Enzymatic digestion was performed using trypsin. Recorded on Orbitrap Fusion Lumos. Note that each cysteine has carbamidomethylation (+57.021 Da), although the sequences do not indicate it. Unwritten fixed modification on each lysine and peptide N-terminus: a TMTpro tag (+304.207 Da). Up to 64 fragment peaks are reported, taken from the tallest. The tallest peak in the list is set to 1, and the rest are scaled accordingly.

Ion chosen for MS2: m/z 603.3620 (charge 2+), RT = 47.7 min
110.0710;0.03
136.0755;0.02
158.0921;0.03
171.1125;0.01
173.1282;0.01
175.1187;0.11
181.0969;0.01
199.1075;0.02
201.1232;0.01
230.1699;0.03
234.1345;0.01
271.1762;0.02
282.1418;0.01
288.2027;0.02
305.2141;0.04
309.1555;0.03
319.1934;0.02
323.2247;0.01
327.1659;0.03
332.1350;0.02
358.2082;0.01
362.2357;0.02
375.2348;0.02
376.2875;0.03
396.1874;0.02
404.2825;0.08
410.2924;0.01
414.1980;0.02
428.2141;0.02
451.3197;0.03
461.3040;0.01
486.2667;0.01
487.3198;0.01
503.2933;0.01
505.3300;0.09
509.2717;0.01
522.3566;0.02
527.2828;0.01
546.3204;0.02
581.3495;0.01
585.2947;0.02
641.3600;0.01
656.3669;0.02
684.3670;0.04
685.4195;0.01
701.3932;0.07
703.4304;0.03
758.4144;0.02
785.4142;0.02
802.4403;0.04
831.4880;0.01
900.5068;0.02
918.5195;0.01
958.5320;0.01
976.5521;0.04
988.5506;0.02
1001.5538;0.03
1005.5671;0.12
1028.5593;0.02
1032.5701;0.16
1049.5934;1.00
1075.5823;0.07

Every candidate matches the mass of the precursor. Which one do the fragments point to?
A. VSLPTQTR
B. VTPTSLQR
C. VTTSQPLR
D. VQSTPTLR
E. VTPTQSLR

Chosen: E (VTPTQSLR). Compare the matched b and y ions: 4 for A, 7 for B, 7 for C, 5 for D and 11 for E.

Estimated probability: 0.99
Peak identities: y_1-NH3 at 158.0921 | y_1 at 175.1187 | y_2-NH3 at 271.1762 | y_2 at 288.2027 | whole tag at 305.2141 | int(PTQ-H2O) at 309.1555 | int(PTQ) at 327.1659 | y_3-NH3 at 358.2082 | y_3 at 375.2348 | a_1 at 376.2875 | b_1 at 404.2825 | int(PTQS) at 414.1980 | int(TPTQ) at 428.2141 | y_4-NH3 at 486.2667 | b_2-H2O at 487.3198 | y_4 at 503.2933 | b_2 at 505.3300 | int(PTQSL) at 527.2828 | y_6-NH3 at 684.3670 | b_4-H2O at 685.4195 | y_6 at 701.3932 | b_4 at 703.4304 | y_7-NH3 at 785.4142 | y_7 at 802.4403 | b_5 at 831.4880 | b_6-H2O at 900.5068 | b_6 at 918.5195